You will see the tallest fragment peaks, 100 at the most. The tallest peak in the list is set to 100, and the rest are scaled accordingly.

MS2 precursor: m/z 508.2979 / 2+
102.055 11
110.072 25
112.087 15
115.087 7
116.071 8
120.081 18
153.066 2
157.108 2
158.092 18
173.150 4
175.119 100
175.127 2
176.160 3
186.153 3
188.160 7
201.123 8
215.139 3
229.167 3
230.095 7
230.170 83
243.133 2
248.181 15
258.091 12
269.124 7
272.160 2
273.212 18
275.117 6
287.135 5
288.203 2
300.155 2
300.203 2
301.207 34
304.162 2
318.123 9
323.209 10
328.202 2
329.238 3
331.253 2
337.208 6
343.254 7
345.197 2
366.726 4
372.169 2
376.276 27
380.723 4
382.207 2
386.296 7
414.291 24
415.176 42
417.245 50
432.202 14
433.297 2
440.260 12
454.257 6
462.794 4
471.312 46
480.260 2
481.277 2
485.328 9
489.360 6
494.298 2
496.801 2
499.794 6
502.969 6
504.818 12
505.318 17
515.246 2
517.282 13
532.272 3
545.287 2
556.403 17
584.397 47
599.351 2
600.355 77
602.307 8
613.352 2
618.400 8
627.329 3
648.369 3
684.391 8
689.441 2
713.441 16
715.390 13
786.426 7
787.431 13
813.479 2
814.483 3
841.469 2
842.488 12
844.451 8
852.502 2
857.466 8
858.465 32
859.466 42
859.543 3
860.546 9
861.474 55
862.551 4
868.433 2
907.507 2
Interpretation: (tmt)-ALGLPC(cam)R
Certainty: high, 90%
Cleavages seen: 5 of 6 | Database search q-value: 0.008 | Precursor neutral mass: 1014.581 Da
Peak identities:
  112.09 imm. R-NH3
  157.11 y1-H2O
  158.09 y1-NH3
  175.12 y1
  230.17 tag ion
  273.21 a1
  301.21 b1
  318.12 y2-NH3
  386.30 a2
  414.29 b2
  415.18 y3-NH3
  432.20 y3
  471.31 b3
  545.29 y4
  556.40 a4
  584.40 b4
  602.31 y5
  715.39 y6

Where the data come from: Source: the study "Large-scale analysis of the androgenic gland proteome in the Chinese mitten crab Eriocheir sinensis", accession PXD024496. Origin (species): Eriocheir sinensis. Experimental condition: material: androgenic gland. Enzyme: trypsin. Instrument and fragmentation method: Q Exactive HF, HCD.